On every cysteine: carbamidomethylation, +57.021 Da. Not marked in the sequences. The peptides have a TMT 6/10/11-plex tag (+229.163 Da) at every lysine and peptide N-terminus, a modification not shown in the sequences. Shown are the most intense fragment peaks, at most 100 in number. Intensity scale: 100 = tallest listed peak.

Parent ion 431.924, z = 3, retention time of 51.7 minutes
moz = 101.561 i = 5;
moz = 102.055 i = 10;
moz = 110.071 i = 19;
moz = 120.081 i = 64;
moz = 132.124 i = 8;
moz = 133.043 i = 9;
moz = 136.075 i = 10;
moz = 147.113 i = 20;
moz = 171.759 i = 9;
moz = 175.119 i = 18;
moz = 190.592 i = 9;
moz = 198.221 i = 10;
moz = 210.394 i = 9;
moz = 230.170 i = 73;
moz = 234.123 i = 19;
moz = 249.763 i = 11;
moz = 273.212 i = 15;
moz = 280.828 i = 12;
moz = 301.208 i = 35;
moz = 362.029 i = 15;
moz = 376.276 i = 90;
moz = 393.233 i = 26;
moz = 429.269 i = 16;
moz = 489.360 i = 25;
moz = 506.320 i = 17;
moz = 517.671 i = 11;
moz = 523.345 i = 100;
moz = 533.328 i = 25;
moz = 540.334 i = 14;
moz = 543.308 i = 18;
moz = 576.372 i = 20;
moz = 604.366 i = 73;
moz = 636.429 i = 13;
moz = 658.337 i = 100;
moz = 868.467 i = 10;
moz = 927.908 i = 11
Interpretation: AQNDLFK [99%]
Modifications: only the fixed ones | Bond coverage: 6 of 6 | Source protein: Aminopeptidase N (ANPEP, P79171) | Protein's organism: Felis catus | Order not fixed by the main ion series: none
Identified fragments: 376.276 [y1+]; 523.345 [y2+]; 636.429 [y3+]; 301.208 [b1+]; 429.269 [b2+]; 543.308 [b3+]; 658.337 [b4+]; 506.320 [y2-NH3+]; 273.212 [a1+]; 120.081 [imm(F)]; 230.170 [whole tag]

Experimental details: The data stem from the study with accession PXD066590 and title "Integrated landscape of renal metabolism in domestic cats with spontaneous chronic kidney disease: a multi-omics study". Material from Felis catus was analysed. Sample details: material: kidney medulla. The peptides result from digestion with trypsin. Acquisition instrument: Orbitrap Fusion Lumos.